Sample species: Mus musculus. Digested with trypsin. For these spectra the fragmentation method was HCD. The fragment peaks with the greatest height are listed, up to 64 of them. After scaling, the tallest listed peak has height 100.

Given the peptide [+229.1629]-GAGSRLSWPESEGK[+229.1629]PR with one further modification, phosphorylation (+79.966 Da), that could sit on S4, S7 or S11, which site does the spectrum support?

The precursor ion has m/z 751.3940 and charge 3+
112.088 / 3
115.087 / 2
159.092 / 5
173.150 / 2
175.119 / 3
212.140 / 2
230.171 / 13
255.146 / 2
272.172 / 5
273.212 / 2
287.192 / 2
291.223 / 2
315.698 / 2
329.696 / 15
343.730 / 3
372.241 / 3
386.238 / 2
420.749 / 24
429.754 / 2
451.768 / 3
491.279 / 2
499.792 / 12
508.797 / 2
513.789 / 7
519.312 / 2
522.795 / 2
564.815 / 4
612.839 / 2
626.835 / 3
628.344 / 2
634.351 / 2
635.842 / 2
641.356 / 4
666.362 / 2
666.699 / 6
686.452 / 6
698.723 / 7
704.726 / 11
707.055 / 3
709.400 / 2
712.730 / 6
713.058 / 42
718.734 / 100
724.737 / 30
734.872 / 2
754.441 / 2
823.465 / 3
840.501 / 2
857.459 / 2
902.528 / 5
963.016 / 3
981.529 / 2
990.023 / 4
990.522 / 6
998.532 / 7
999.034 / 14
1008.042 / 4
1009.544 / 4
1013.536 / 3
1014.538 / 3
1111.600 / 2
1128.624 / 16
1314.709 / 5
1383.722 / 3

Site: S7. Peptide: [+229.1629]-GAGSRLS[+79.9663]WPESEGK[+229.1629]PR. The ion evidence from b5++ at 329.696 and b6++ at 386.238 matches a modified S7 and not a modification on S4. The modification must be on S7, not on S11, to fit y6 at 902.528, y8 at 1128.624 and y9 at 1314.709.

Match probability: 99%
Fragment matches:
y1 175.119
y2 272.172
y4 686.452
y4++ 343.730
y6 902.528
y6++ 451.768
y8 1128.624
y8++ 564.815
y9 1314.709
b1 287.192
b5++ 329.696
b6++ 386.238
y2-NH3 255.146
y7-NH3 1014.538
y8-NH3 1111.600
y10-H3PO4 1383.722
b5-NH3 641.356
b6-NH3 754.441
b7-H3PO4++ 420.749
b8-H3PO4++ 513.789
b10-H3PO4++ 626.835
b12-H3PO4++ 734.872
precursor-H3PO4+++ 718.734
PESEGK[+229.1629] internal 857.459
imm R-NH3 112.088
imm W 159.092
cleaved tag 230.171